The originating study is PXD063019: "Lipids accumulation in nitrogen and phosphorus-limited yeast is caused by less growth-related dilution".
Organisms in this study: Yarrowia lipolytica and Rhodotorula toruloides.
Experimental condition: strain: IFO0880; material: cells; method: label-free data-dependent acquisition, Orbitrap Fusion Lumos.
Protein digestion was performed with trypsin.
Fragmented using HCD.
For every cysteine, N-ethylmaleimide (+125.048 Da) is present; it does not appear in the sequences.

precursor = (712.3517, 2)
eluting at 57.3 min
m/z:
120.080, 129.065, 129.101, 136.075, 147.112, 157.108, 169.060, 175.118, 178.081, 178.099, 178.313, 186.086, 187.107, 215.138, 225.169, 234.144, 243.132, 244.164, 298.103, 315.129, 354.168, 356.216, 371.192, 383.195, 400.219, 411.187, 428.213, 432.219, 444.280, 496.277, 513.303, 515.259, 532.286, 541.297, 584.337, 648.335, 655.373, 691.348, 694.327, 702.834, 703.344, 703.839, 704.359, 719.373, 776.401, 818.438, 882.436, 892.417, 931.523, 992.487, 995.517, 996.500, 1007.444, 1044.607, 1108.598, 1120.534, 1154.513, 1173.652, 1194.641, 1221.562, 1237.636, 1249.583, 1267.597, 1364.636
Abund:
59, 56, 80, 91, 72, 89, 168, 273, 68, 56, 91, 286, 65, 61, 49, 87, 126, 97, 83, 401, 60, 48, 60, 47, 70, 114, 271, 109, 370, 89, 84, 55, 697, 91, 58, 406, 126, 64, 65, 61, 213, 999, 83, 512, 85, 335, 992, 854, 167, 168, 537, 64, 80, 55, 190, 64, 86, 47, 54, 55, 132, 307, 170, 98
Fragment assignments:
y1 +R: 175.118
y3 +QE: 432.219
y7: 892.417
y8 +D: 1007.444
y9 +F: 1154.513
y10 +L: 1267.597
b4: 532.286
b8: 992.487
b9 +Q: 1120.534
b10 +E: 1249.583
y1-H2O: 157.108
b4-NH3: 515.259
parent-H2O^2+: 703.344
parent-NH3^2+: 703.839
imm. F: 120.080
Proposed peptide: RLFDLMSEQER, 99%
Modifications: none
Chemical formula: C60H98N18O20S
Theoretical neutral mass: 1422.6925 Da
Cleavages seen: 7 of 10
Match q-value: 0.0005
Precursor neutral mass: 1422.689 Da
Order not shown by the fragments: L5-E8
Further peaks fit a co-eluting peptide: GQELLYAGM[Oxidation]PISK [z=2] - y1 147.112, b2 186.086, y2 234.144, b3 315.129, b4 428.213, y4 444.280, b5 541.297, y6 648.335, b6 704.359, y7 719.373, y8 882.436, y9 995.517, y10 1108.598